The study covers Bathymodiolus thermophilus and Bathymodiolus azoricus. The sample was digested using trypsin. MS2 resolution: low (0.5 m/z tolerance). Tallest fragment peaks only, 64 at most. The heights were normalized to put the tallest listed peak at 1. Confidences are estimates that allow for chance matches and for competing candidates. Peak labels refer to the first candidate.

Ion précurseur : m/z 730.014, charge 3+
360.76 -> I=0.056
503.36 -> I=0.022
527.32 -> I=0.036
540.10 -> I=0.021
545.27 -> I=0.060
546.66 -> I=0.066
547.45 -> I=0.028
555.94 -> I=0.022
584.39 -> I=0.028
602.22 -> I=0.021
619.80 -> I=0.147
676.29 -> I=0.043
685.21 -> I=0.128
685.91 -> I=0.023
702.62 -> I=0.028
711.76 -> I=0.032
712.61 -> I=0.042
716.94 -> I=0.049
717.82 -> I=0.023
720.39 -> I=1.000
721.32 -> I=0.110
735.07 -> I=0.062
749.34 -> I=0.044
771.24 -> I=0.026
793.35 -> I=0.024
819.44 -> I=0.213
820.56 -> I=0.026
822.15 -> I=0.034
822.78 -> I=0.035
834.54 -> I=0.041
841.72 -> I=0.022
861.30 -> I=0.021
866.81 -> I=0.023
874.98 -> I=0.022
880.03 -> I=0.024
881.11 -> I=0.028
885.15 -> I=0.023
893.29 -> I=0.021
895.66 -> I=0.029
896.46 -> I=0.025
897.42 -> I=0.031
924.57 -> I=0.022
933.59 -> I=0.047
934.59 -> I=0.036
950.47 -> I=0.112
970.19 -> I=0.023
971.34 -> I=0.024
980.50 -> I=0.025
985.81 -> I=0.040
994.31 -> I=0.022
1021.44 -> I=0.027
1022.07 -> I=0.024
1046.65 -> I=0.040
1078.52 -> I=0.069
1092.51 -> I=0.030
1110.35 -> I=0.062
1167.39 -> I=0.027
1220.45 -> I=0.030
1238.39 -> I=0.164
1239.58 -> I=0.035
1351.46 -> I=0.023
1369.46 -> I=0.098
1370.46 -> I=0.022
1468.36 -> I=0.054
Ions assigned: 545.27 -> b6 | 555.94 -> b11++ | 602.22 -> b7 | 619.80 -> b13++ | 685.21 -> b14++ | 720.39 -> y6 | 749.34 -> b8 | 819.44 -> y7 | 820.56 -> y7 M+1 | 950.47 -> y8 | 1078.52 -> y10 | 1092.51 -> b11-H2O | 1238.39 -> b13 | 1239.58 -> b13 M+1 | 1369.46 -> b14 | 1370.46 -> b14 M+1
Assignment: DSGGDLGFFTIGAMVPEFEAK
Probability: 90%
Backbone bonds with an ion: 7 of 20; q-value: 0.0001